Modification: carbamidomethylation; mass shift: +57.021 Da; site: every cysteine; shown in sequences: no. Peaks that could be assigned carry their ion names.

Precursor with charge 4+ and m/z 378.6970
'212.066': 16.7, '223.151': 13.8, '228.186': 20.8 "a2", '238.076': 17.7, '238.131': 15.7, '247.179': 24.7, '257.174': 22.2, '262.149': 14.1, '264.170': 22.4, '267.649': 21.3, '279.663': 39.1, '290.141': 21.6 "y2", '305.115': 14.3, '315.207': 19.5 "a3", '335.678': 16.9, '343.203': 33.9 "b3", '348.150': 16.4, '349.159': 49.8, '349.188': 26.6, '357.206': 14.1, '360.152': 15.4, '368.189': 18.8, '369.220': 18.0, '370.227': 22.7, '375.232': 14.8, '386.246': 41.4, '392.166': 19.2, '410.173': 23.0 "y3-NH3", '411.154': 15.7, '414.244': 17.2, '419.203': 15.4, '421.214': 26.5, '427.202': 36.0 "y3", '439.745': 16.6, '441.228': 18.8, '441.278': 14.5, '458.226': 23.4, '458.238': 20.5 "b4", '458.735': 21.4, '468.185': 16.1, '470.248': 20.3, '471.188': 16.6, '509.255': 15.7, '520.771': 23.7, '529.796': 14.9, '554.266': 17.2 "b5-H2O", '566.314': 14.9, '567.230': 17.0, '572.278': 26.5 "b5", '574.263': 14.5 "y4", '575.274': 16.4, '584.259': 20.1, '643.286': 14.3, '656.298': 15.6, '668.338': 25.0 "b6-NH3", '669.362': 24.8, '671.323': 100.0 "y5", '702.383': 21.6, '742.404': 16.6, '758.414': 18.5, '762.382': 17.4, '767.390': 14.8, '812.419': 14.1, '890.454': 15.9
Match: RVSDNLRPFHDR (99%)
Mods: none
Monoisotopic mass: 1510.7753 Da
Error: -10.8 ppm
Bond coverage: 7 of 11
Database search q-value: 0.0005
Species: Mus musculus
Order not fixed by the main ion series: R1-S3, L6-R7, D11-R12

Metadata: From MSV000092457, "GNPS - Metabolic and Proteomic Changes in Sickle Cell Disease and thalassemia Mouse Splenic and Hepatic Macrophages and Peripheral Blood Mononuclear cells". organism=Mus musculus. Experimental condition: material: spleen macrophages; health: beta-thalassemia; genotype: Hbbth3/+ (heterozygous beta1/beta2 globin deletion). Proteins were cut into peptides with trypsin. Acquisition instrument: timsTOF Pro 2.